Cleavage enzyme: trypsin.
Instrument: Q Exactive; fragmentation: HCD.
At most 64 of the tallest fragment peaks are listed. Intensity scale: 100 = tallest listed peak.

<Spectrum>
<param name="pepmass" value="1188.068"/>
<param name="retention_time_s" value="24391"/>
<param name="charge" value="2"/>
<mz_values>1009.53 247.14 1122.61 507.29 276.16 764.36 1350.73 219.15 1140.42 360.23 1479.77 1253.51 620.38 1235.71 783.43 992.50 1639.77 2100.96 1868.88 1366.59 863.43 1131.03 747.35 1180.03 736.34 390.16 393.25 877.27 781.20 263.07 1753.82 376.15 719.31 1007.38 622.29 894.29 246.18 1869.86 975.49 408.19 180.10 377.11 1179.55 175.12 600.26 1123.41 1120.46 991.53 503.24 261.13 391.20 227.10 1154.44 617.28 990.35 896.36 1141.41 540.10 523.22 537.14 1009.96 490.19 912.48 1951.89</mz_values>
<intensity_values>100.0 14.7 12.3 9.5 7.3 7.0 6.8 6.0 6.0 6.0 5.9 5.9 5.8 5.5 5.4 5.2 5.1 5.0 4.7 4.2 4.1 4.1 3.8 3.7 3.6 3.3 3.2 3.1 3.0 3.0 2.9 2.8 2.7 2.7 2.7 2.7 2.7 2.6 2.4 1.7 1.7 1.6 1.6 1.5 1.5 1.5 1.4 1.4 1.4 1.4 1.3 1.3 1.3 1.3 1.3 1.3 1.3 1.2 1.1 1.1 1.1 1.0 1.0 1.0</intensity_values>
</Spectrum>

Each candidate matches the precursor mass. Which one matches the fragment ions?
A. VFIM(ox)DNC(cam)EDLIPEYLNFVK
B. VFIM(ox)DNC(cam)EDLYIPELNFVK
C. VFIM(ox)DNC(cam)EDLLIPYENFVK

A. Matched fragment ions of the b and y series: 21 for A, 17 for B and 18 for C.

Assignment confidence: firm, 99%
Identified fragments: a2 219.15; internal-PE 227.10; y2 246.18; b2 247.14; internal-IM(ox) 261.13; internal-M(ox)D 263.07; b3 360.23; internal-IM(ox)D 376.15; internal-M(ox)DN 377.11; internal-PEY 390.16; internal-YLN 391.20; y3 393.25; internal-FIM(ox) 408.19; internal-IM(ox)DN 490.19; internal-IPEY 503.24; y4 507.29; internal-FIM(ox)D 523.22; internal-M(ox)DNC(cam) 537.14; y5 620.38; b5 622.29; b6-NH3 719.31; b6 736.34; internal-PEYLNF 764.36; y6 783.43; b7 896.36; y7 912.48; y8-H2O 991.53; y8-NH3 992.50; b8-H2O 1007.38; y8 1009.53; y9 1122.61; b9-NH3 1123.41; b9 1140.42; precursor-NH3(2+) 1179.55; y10 1235.71; b10 1253.51; y11 1350.73; b11 1366.59; y12 1479.77; y13 1639.77; y14 1753.82; y15 1868.88; y16-CH4SO 1951.89